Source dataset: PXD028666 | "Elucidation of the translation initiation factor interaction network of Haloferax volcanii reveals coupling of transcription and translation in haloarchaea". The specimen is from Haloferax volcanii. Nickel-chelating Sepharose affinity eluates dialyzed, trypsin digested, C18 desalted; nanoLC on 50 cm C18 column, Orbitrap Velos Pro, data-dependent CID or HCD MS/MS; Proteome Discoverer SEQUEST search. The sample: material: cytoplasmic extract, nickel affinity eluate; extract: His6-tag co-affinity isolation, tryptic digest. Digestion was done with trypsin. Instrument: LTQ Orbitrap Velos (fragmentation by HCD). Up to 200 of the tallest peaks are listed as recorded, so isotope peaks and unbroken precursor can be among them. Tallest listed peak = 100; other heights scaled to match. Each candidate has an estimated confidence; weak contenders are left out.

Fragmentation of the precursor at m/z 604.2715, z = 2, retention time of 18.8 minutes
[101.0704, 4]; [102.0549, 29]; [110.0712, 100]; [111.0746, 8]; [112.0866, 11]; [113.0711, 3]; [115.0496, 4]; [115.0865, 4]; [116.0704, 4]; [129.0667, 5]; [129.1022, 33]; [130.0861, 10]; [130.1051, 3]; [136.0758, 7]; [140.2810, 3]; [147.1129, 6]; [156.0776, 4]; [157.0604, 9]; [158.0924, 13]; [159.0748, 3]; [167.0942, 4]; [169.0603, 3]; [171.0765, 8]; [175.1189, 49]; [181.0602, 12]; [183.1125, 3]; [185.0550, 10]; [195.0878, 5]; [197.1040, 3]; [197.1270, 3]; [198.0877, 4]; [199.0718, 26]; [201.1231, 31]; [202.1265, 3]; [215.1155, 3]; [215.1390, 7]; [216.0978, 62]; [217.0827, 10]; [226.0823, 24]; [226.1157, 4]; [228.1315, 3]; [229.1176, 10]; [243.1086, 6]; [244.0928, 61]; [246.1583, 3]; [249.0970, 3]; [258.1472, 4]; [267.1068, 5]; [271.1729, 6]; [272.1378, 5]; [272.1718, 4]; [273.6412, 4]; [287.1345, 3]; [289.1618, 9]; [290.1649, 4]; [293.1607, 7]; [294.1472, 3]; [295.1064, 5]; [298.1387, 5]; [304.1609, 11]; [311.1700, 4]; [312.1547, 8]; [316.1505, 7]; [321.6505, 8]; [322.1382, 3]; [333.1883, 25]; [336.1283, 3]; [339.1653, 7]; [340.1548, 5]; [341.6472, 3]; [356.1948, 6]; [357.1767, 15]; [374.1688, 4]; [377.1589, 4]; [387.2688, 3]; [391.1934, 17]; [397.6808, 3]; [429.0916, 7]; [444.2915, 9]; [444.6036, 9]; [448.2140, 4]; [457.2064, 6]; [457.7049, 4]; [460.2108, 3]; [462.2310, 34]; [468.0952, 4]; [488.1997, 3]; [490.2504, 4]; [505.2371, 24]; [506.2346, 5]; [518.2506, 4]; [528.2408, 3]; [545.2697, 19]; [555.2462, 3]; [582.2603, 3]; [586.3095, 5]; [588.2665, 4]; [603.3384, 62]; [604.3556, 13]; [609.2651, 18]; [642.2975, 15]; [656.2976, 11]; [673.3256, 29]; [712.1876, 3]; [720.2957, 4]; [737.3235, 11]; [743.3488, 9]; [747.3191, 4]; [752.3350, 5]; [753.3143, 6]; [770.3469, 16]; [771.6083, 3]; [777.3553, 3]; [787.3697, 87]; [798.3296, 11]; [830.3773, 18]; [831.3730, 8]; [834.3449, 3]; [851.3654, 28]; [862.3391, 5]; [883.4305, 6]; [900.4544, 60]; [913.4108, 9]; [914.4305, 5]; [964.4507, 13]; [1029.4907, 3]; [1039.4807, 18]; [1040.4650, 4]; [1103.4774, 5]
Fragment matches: 175.1189: y1 +R, 304.1609: y2 +E, 391.1934: y3 +S, 462.2310: y4 +A, 609.2651: y5 +M(ox), 737.3235: y6 +Q, 851.3654: y7 +N, 964.4507: y8 +L, 244.0928: b2 +NE, 357.1767: b3 +L, 158.0924: y1-NH3, 287.1345: y2-NH3, 374.1688: y3-NH3, 545.2697: y5-CH4SO, 673.3256: y6-CH4SO, 720.2957: y6-NH3, 787.3697: y7-CH4SO, 834.3449: y7-NH3, 900.4544: y8-CH4SO, 1029.4907: y9-CH4SO, 226.0823: b2-H2O, 339.1653: b3-H2O, 216.0978: a2, 356.1948: int LNQ, 101.0704: imm. Q, 102.0549: imm. E, 112.0866: imm. R-NH3
Plausible peptides:
1. NELNQM(ox)ASER | confident, 99%
Modified residues: oxidation on M6
Molecular formula: C46H78N16O20S
Intensity explained: 42%
Backbone bonds with an ion: 8 of 9
Residues the ladder does not order: N1-E2